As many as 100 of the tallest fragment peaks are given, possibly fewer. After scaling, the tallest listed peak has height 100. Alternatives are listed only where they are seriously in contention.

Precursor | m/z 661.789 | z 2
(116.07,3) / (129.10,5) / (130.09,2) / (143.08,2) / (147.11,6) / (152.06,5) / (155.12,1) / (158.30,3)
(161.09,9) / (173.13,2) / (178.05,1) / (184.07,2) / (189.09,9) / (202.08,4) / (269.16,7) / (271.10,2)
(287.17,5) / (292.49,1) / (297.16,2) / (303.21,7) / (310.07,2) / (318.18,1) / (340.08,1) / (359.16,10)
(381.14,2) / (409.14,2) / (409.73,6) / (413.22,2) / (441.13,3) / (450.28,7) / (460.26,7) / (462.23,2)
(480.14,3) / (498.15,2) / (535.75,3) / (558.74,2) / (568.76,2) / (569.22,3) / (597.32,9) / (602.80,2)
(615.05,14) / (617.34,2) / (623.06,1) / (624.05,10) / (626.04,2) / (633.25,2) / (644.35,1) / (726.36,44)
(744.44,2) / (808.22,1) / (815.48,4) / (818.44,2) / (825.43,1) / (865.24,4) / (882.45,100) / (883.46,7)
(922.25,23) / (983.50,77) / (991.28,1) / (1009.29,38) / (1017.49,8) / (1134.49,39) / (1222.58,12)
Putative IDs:
- STC(+47.98)TGVEM(+15.99)FRK, probability 90%
Calculated monoisotopic mass: 1321.5642 Da
Backbone bonds with an ion: 9 of 10
Protein: Elongation factor Tu (tufA, P0A6N3)
Position in protein: 254-264
Protein's organism: Escherichia coli
Observed mass: 1321.563 Da
Order not fixed by the main ion series: S1-T2
Fragment assignments:
y1-H2O	129.10
y1-NH3	130.09
y1	147.11
a2	161.09
b2	189.09
y2	303.21
int(C(+47.98)TG)	310.07
b3	340.08
int(C(+47.98)TGV)	409.14
y6++	413.22
b4	441.13
y3	450.28
b5-H2O	480.14
b5	498.15
y9-H2O++	558.74
y4	597.32
y5	726.36
y6	825.43
y7	882.45
y8	983.50
y9	1134.49

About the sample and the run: Origin (species): Escherichia coli. Recorded for this sample: strain: chi1488 (minicell-producing); material: minicells (cell poles); extract: anti-GFP pull-down of MS2-GFP-bound RNA, on-bead tryptic digest. The proteins had been digested by trypsin. The instrument was Q Exactive Plus. Charge deconvolution was applied to those fragments whose charge was readable.